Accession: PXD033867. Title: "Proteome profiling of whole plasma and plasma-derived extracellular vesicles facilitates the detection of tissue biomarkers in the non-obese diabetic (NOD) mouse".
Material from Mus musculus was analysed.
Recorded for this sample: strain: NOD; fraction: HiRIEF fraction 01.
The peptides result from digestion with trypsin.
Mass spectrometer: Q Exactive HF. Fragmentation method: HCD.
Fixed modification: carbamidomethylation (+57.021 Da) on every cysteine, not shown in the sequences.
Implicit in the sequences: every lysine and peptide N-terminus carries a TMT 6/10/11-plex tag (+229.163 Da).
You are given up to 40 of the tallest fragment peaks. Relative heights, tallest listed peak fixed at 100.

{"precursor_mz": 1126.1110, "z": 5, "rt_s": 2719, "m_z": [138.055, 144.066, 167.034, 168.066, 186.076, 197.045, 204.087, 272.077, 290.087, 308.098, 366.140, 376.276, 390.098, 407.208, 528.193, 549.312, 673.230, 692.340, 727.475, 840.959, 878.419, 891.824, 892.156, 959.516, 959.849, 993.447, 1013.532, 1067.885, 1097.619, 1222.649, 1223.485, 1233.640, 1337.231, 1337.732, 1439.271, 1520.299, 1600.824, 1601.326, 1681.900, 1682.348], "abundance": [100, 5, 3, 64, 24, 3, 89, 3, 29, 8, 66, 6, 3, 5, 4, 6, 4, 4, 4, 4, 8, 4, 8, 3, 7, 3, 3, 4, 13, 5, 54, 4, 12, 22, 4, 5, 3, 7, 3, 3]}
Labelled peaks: {"y1": 376.276, "y4": 727.475, "y8": 1097.619, "y8²⁺": 549.312, "y14²⁺": 840.959, "HexNAc fragment oxonium": 138.055, "HexNAc fragment oxonium": 144.066, "HexNAc-2H2O oxonium": 168.066, "HexNAc-H2O oxonium": 186.076, "HexNAc oxonium": 204.087, "HexHexNAc oxonium": 366.140, "Hex2HexNAc oxonium": 528.193, "Y1³⁺": 891.824, "Y2³⁺": 959.516, "Y3³⁺": 1013.532, "Y1²⁺": 1337.231, "Y4²⁺": 1600.824, "Y1³⁺ M+1": 892.156, "Y2³⁺ M+1": 959.849, "Y1²⁺ M+1": 1337.732, "Y4²⁺ M+1": 1601.326}
Sequence: VNLSFPSAQSLPASDTHLK plus an N-glycan near 3156 Da; its composition is open - highly likely, 90%